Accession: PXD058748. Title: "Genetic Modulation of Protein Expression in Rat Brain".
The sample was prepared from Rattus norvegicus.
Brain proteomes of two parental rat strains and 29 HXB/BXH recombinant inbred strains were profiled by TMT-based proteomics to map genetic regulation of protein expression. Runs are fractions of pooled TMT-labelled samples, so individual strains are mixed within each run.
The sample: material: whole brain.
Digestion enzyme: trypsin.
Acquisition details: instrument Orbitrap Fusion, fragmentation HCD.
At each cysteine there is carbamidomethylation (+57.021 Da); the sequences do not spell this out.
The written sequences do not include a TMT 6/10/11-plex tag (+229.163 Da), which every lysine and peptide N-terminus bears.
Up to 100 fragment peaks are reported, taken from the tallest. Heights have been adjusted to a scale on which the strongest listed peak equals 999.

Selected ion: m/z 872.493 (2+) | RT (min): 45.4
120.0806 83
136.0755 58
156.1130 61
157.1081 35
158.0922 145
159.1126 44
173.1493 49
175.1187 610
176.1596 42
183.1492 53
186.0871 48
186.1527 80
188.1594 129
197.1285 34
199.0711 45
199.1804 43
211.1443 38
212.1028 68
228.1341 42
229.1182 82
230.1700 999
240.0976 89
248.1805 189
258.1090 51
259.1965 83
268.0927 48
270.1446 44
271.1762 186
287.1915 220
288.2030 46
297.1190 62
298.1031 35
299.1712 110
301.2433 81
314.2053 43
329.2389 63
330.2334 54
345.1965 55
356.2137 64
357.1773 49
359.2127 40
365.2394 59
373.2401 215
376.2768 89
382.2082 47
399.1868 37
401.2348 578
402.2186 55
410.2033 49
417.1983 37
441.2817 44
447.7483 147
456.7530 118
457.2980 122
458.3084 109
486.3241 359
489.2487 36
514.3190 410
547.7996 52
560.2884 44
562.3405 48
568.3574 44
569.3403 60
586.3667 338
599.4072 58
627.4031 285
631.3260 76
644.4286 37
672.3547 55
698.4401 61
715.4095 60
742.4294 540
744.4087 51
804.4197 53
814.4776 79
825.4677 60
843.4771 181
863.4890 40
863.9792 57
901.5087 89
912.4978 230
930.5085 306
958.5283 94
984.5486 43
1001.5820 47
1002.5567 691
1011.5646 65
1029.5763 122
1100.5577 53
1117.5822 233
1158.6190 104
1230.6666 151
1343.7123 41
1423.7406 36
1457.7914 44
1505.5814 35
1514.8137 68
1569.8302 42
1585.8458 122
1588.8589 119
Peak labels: 230.1700 tag ion, 1002.5567 y9, 175.1187 y1, 401.2348 b2, 742.4294 b5, 514.3190 b3, 486.3241 a3, 586.3667 y5, 930.5085 b7, 627.4031 b4, 1117.5822 y10, 912.4978 b7-H2O, 287.1915 b1, 373.2401 a2, 271.1762 y2-NH3, 843.4771 b6, 1230.6666 y11, 158.0922 y1-NH3, 1029.5763 b8, 299.1712 int QGL, 458.3084 y4, 1158.6190 b9, 901.5087 y8, 240.0976 int EQ-H2O, 259.1965 a1, 229.1182 int LD, 814.4776 y7, 1011.5646 b8-H2O, 715.4095 y6, 825.4677 b6-H2O, 569.3403 y5-NH3, 599.4072 a4, 863.9792 p-NH3 2+, 1100.5577 y10-NH3, 258.1090 int EQ, 357.1773 int VEQ, 186.0871 int QG, 1001.5820 a8, 288.2030 y2, 441.2817 y4-NH3, 1457.7914 y13, 984.5486 y9-H2O, 228.1341 int NL, 863.4890 p-H2O 2+, 417.1983 int LDTS, 157.1081 y1-H2O
Putative peptide: GNLLDTSVEQGLIR
Posterior probability: 0.99
Next best: n/a
Modifications: only the fixed ones; Calculated monoisotopic mass: 1742.9730 Da; Matched intensity: 71%; Bonds covered: 12 of 13; Protein: BBSome complex member BBS2 (Bbs2, Q99MH9); Organism: Rattus norvegicus; Precursor neutral mass: 1742.971 Da; Order not fixed by the main ion series: G11-L12